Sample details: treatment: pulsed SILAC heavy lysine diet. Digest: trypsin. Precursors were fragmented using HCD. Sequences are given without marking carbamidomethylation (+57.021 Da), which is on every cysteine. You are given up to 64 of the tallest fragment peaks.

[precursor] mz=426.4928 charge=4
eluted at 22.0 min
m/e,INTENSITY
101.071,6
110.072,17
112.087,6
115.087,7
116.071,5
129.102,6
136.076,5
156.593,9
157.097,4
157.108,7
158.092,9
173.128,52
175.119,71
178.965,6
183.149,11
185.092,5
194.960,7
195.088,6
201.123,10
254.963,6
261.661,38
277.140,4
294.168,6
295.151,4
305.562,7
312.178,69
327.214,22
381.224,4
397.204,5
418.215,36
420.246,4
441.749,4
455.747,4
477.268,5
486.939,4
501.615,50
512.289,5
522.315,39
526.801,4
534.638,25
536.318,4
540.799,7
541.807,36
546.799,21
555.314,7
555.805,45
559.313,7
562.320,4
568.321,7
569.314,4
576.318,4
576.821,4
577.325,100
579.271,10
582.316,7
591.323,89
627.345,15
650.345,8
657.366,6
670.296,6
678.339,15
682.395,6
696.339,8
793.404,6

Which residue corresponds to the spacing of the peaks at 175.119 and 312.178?
Here the gap is 137.059, a match for histidine (H) with its residue mass of 137.059.

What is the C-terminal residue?
Residue: arginine (R).

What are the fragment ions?
175.119 y1; 312.178 y2; 156.593 y2²⁺; 522.315 y4; 261.661 y4²⁺; 559.313 y10²⁺; 501.615 y13³⁺; 534.638 y14³⁺; 201.123 b2; 420.246 b7²⁺; 512.289 b9²⁺; 555.805 b10²⁺; 591.323 b11²⁺; 157.108 y1-H2O; 158.092 y1-NH3; 294.168 y2-H2O; 295.151 y2-NH3; 568.321 b5-H2O; 546.799 b10-H2O²⁺; 582.316 b11-H2O²⁺; 173.128 a2; 157.097 int PS-CO; 185.092 int PS; 101.071 Imm-Q; 110.072 Imm-H; 112.087 Imm-R-NH3

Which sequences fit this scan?
TVTQRPRPSSAPLHR [confident, 99%]

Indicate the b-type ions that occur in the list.
b2, b7, b9, b10 and b11.